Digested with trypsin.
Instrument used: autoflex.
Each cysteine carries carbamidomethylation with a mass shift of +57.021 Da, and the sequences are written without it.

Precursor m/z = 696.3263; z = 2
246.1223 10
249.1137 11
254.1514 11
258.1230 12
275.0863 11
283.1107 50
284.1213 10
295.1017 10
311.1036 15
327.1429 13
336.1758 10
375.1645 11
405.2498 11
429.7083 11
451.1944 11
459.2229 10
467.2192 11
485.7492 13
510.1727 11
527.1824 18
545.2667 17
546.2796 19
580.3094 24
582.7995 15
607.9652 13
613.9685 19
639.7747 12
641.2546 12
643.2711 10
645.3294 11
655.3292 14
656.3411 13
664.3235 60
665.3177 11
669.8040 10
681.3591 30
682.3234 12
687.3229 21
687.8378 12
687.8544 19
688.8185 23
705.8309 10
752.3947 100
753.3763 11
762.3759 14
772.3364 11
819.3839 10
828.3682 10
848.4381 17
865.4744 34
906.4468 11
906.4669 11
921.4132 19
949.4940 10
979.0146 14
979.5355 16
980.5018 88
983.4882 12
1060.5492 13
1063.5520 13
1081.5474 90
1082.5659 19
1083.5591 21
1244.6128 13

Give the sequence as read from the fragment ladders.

The precursor ion (m/z 696.3263, charge 2+) has a neutral mass of 1390.638 Da.

y ladder from the C-terminus, baseline water + proton = 19.018:
y 467.2192: +448.2014 = a stretch that the mass alone does not identify
y 580.3094: +113.0902 = L/I
y 681.3591: +101.0497 = T
y 752.3947: +71.0356 = A
y 865.4744: +113.0797 = L/I
y 980.5018: +115.0274 = D
y 1081.5474: +101.0456 = T
y 1244.6128: +163.0654 = Y
Subtract the last y ion from the whole peptide (MH+): 147.03 = M(+15.99)

From a start of one proton (1.007), the b ions read from the N-terminal end:
b2 311.1036: +310.0963 = possibly M(+15.99) + Y
b4 527.1824: +216.0788 = possibly D + T, or E + S

So far the sequence reads M[Oxidation]YTDLATL<gap 448.2014>, with masses in place of the unread parts. I and L are not distinguished.

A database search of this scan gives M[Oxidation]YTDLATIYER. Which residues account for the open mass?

YER weighs 448.207, for the gap of 448.2014.
Its calculated mass is 1390.644 Da, and the precursor gives 1390.638.

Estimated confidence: confident, 99%
Fragment matches:
467.2192: y3
580.3094: y4
681.3591: y5
752.3947: y6
865.4744: y7
980.5018: y8
1081.5474: y9
1244.6128: y10
311.1036: b2
527.1824: b4
664.3235: y5-NH3
848.4381: y7-NH3
1063.5520: y9-H2O
283.1107: a2
687.3229: precursor-H2O²⁺